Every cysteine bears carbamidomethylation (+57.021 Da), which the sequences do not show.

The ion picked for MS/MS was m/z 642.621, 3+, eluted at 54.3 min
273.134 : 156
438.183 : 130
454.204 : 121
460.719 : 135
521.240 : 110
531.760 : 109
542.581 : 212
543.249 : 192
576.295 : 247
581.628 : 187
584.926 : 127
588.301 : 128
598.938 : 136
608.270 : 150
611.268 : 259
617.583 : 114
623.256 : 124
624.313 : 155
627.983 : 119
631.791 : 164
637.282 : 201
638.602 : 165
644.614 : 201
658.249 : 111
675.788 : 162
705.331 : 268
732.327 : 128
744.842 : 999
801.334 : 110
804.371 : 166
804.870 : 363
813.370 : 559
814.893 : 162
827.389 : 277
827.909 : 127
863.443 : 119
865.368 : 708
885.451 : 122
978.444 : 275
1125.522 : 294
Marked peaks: y4+ (576.295), y5+ (705.331), y6+ (865.368), y7+ (978.444), y8+ (1125.522), y9++ (631.791), y11++ (744.842), y12++ (813.370), y12+++ (542.581), b3+ (438.183), b6+ (801.334), b9++ (611.268), b10++ (675.788), b11++ (732.327), y12-H2O++ (804.371), y12-NH3++ (804.870), a2+ (273.134), int PEHFL (624.313)
Best candidate: NWHPEHFLCELCQR [99%]
Modified residues: only the fixed ones | Elemental formula: C84H120N26O23S2 | Theoretical neutral mass: 1924.8461 Da | Intensity explained: 62% | Bonds covered: 9 of 13 | Order not shown by the fragments: N1-W2, P4-E5, C12-R14

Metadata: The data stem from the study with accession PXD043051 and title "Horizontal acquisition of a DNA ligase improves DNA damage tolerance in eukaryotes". The sample originates from Adineta vaga. Bdelloid rotifer Adineta vaga was exposed to X-ray radiation and its soluble proteome was compared with non-irradiated animals at several times after irradiation. The aim was to find proteins induced by ionizing radiation, such as a horizontally acquired DNA ligase. Experimental condition: material: whole animal soluble protein extract. Proteins were cut into peptides with trypsin. Instrument | timsTOF Pro.